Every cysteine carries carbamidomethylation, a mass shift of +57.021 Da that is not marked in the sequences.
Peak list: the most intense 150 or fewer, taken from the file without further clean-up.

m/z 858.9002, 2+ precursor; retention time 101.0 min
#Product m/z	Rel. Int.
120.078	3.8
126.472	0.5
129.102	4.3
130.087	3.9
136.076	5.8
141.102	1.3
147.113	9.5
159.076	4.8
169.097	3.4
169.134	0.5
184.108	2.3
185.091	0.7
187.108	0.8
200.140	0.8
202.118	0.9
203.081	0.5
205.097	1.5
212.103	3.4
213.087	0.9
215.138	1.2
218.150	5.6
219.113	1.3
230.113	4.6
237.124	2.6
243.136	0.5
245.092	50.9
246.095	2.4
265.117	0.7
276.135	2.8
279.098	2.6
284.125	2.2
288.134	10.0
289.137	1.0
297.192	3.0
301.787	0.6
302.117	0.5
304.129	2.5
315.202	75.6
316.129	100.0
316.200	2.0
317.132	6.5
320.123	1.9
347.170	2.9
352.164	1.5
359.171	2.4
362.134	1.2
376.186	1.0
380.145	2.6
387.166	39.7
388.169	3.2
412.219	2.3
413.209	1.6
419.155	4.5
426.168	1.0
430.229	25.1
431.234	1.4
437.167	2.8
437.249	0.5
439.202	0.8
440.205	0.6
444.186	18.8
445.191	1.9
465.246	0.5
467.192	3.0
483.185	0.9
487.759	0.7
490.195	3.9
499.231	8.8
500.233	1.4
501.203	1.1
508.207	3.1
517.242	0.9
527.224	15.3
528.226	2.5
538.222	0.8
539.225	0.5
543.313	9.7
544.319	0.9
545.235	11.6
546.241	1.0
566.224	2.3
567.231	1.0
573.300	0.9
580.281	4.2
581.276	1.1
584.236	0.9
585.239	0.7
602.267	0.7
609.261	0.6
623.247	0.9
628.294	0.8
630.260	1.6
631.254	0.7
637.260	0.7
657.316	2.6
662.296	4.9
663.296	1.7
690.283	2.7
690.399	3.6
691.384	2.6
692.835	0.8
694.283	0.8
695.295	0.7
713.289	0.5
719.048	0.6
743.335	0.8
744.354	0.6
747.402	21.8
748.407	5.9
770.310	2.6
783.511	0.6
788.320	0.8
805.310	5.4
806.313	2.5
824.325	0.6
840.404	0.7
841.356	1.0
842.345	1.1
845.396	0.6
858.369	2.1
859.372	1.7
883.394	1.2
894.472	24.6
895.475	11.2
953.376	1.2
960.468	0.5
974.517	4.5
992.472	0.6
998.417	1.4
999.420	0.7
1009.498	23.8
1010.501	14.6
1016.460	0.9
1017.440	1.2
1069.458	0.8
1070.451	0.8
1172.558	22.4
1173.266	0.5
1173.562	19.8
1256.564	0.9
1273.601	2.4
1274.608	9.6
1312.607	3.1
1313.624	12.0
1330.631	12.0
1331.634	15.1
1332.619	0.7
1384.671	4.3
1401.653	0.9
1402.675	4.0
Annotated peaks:
mz,ion
120.08,immonium F
129.10,y1-H2O
130.09,y1-NH3
136.08,immonium Y
141.10,PA-CO internal
147.11,y1
159.08,GT internal
169.10,PA internal
185.09,DP-CO internal
200.14,y2-H2O
205.10,FG internal
212.10,AGT-H2O internal
213.09,DP internal
218.15,y2
230.11,AGT internal
237.12,TY-CO internal
245.09,b2
246.10,b2 isotope
265.12,TY internal
279.10,YD internal
284.13,DPA internal
288.13,a3
289.14,a3 isotope
297.19,y3-H2O
315.20,y3
316.13,b3
317.13,b3 isotope
320.12,DFG internal
352.16,FGF internal
359.17,a4
362.13,TYD-H2O internal
376.19,FID internal
380.15,TYD internal
387.17,b4
388.17,b4 isotope
412.22,y4-H2O
426.17,YDF internal
430.23,y4
431.23,y4 isotope
437.17,GTYD internal
444.19,b5
445.19,b5 isotope
465.25,FGFI internal
467.19,DFGF internal
483.19,YDFG internal
517.24,a6
527.22,b6-H2O
528.23,b6-H2O isotope
543.31,y5
544.32,y5 isotope
545.24,b6
546.24,b6 isotope
690.28,b7-H2O
747.40,y7
748.41,y7 isotope
805.31,b8-H2O
806.31,b8-H2O isotope
894.47,y8
895.48,y8 isotope
953.38,b9-NH3
992.47,y9-NH3
1009.50,y9
1010.50,y9 isotope
1172.56,y10
1173.56,y10 isotope
1273.60,y11
1330.63,y12
1331.63,y12 isotope
Peptide candidates:
  FN(-17.03)AAGTYDFGFIDPAK	likely

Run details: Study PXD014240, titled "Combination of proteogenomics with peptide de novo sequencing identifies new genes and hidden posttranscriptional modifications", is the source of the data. Sampled organism(s): Sordaria macrospora. Conditions of this sample: strain: R19027 (wild type); genotype: wild type; genome: PRJNA391581; material: mycelium; time: 7 days; medium: BMM liquid medium; method: trypsin digestion, pH 8. The proteins underwent trypsin digestion.